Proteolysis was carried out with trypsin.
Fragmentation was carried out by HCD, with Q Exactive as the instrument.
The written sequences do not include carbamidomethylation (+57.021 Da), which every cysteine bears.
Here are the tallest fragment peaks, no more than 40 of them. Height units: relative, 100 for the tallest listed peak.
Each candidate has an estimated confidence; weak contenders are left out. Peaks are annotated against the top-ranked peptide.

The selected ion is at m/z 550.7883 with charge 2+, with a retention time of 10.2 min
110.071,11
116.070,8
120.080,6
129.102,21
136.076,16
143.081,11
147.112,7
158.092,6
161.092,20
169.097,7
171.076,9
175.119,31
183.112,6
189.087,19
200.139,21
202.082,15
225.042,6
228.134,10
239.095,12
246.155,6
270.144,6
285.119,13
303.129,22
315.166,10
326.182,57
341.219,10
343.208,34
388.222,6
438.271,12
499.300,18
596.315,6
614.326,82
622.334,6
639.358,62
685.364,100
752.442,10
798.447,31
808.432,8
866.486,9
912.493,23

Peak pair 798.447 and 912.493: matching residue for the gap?
That is a gap of 114.046, so it matches asparagine (N) (residue mass 114.043).

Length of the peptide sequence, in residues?
Residues: 11.

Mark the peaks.
685.364 is y7, 614.326 is y6, 326.182 is y3-NH3, 343.208 is y3, 798.447 is y8, 175.119 is y1, 912.493 is y9, 303.129 is b3, 200.139 is int NL-CO, 161.092 is a2, 189.087 is b2, 499.300 is y5, 202.082 is int SN, 285.119 is b3-H2O, 228.134 is int NL, 315.166 is int SNL, 171.076 is b2-H2O, 169.097 is int PA, 596.315 is y6-H2O, 158.092 is y1-NH3, 246.155 is y2

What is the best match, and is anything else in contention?
TSNLAS[Formyl]GVPAR
Match confidence: 90%